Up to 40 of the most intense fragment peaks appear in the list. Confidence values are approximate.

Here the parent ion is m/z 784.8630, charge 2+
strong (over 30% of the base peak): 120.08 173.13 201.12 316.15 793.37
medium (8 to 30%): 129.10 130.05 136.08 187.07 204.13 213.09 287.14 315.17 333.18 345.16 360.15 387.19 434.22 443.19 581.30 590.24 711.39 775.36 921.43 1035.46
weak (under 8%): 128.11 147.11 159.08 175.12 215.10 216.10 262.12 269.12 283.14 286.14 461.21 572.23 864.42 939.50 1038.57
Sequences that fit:
* TVDAFNGAPDFTEGK | 99%
Chemical formula: C69H101N17O25
Calculated monoisotopic mass: 1567.7155 Da
Precursor error: -2.6 ppm
Intensity explained: 80%
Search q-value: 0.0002
Peptide ends: one end was not made by the enzyme
Order not shown by the fragments: T1-V2, G7-A8, P9-D10
Fragment assignments: {"173.13": "a2", "793.37": "y7", "316.15": "b3", "120.08": "immonium F", "201.12": "b2", "129.10": "y1-18", "434.22": "y4", "213.09": "internal-PD", "581.30": "y5", "204.13": "y2", "187.07": "internal-DA", "360.15": "internal-PDF", "921.43": "y9", "387.19": "b4", "590.24": "internal-PDFTE", "315.17": "y3-18", "333.18": "y3", "1035.46": "y10", "775.36": "y7-18", "262.12": "internal-FN", "159.08": "internal-DA-28", "286.14": "internal-VDA", "215.10": "internal-VD", "147.11": "y1"}

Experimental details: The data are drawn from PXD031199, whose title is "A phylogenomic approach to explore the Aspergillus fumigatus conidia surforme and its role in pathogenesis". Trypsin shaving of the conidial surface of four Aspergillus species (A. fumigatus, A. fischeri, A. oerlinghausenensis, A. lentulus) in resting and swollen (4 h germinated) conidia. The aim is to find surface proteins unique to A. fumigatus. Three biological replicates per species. Sample details: material: conidial surface peptides (trypsin shaving); medium: potato dextrose agar. Proteins were proteolysed with trypsin. The instrument in this experiment was Q Exactive HF.